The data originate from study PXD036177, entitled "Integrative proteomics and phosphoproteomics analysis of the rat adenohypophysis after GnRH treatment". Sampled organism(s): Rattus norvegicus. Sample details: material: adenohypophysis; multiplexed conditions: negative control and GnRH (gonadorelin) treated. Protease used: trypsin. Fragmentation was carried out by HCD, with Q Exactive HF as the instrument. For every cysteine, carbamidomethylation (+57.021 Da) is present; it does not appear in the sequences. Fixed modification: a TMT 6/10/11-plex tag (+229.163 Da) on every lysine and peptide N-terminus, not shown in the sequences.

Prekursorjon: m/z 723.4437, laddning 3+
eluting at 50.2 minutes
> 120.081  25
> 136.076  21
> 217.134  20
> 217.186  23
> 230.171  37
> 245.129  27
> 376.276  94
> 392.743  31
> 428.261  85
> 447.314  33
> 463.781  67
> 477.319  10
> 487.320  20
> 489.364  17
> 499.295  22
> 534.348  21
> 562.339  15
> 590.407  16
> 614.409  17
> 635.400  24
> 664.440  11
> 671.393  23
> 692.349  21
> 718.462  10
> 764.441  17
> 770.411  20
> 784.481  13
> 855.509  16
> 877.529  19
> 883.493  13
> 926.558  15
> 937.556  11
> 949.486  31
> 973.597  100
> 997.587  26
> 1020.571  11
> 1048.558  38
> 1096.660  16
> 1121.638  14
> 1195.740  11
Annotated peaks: 376.276 is y1 | 489.364 is y2 | 590.407 is y3 | 718.462 is y4 | 973.597 is y7 | 671.393 is b4 | 784.481 is b5 | 855.509 is b6 | 926.558 is b7 | 997.587 is b8 | 1096.660 is b9 | 1195.740 is b10 | 230.171 is tag ion
Candidate peptides:
1. ELQALAAAVVPSAQTLK, 0.99
Mods: only the fixed ones | Calculated monoisotopic mass: 2167.2982 Da | Precursor error: +5.1 ppm | Share of listed intensity explained: 37% | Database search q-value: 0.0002 | Order taken from the database: E1-A4, P11-A13
Probable co-eluting peptide: EFADSLGVPFLETSAK, 3+, precursor 723.74. Ions: 447.314 is y2 | 534.348 is y3 | 692.349 is b4 | 764.441 is y5 | 949.486 is b7 | 1048.558 is b8 | 1121.638 is y8